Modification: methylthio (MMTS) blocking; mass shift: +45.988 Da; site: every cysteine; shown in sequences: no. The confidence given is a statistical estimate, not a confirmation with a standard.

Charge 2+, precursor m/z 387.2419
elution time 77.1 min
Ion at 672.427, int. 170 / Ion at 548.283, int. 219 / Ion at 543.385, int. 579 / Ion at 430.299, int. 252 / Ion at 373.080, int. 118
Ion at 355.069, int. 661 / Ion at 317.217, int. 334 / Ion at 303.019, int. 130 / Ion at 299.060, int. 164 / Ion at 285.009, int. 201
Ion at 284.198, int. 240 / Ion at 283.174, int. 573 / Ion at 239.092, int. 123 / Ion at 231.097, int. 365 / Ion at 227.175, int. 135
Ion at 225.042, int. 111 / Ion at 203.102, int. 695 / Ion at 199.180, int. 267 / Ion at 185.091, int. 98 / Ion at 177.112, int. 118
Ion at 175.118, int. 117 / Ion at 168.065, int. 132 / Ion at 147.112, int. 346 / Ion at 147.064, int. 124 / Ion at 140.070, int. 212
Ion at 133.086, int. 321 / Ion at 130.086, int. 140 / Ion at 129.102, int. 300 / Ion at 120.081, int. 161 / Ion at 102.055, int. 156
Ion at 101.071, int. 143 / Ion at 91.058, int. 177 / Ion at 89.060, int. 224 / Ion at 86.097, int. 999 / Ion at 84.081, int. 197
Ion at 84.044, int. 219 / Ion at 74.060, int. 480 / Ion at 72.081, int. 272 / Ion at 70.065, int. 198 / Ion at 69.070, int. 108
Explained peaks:
147.112,y1 +K
317.217,y3 +GL
430.299,y4 +L
543.385,y5 +L
672.427,y6 +E
231.097,b2 +TE
129.102,y1-H2O
130.086,y1-NH3
74.060,a1
203.102,a2
199.180,LL-CO internal
227.175,LL internal
284.198,LLG internal
84.044,immonium E-H2O
84.081,immonium K-NH3
86.097,immonium L/I
102.055,immonium E
First choice: TELLGLK, confident
Monoisotopic mass: 772.4695 Da
Mass error: -0.3 ppm
Intensity explained: 56%
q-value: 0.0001
Neutral mass: 772.469 Da

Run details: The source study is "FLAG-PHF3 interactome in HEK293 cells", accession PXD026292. Species: Homo sapiens. Sample details: strain: HEK293T; material: cells (anti-FLAG immunoprecipitate); treatment: empty vector control; time: 48 h after transfection; extract: glycine eluate, trypsin digest. The protease used was trypsin. Setup: Q Exactive, HCD.